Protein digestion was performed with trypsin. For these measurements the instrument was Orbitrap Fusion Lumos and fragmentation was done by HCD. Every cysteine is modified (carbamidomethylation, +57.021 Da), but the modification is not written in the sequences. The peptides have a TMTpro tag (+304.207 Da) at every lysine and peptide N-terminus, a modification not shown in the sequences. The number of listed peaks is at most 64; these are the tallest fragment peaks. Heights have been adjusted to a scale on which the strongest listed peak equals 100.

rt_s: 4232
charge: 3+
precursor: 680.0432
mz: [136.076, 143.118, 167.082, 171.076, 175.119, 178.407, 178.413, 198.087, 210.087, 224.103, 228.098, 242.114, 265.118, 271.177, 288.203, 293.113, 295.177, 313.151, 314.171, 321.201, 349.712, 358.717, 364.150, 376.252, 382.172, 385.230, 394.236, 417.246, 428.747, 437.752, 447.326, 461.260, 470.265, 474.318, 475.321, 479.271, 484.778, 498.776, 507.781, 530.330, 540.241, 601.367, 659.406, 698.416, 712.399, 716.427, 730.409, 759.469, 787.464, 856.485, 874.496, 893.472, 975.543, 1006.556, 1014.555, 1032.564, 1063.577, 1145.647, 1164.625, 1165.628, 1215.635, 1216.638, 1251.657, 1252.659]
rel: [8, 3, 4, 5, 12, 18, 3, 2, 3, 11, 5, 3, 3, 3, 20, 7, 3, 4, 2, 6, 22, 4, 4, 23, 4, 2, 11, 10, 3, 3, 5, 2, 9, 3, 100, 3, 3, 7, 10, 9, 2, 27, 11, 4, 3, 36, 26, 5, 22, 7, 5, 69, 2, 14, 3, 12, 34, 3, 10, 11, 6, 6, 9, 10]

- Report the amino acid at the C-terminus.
  R = arginine.

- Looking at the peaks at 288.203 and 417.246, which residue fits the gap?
  gap=129.043; residue=glutamate (E); residue mass=129.043

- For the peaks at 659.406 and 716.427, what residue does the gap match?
  Spacing 57.021 -> glycine (G), residue mass 57.021.

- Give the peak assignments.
  175.12 y1 +R, 288.20 y2 +L, 417.25 y3 +E, 530.33 y4 +L, 601.37 y5 +A, 730.41 y6 +E, 893.47 y7 +Y, 1006.56 y8 +I, 1063.58 y9 +G, 1164.63 y10 +T, 1251.66 y11 +S, 376.25 b1 +A, 475.32 b2 +V, 659.41 b4 +PS, 716.43 b5 +G, 787.46 b6 +A, 874.50 b7 +S, 975.54 b8 +T, 1032.56 b9 +G, 1145.65 b10 +I, 271.18 y2-NH3, 712.40 y6-H2O, 698.42 b5-H2O, 856.49 b7-H2O, 1014.56 b9-H2O, 447.33 a2, 759.47 a6, 224.10 internal PSG-H2O, 242.11 internal PSG, 265.12 internal YE-CO, 293.11 internal YE, 313.15 internal PSGA, 314.17 internal EAL, 364.15 internal YEA, 136.08 imm. Y, 1165.63 y10 isotope, 1252.66 y11 isotope

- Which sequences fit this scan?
  AVPSGASTGIYEALELR
Confidence: firm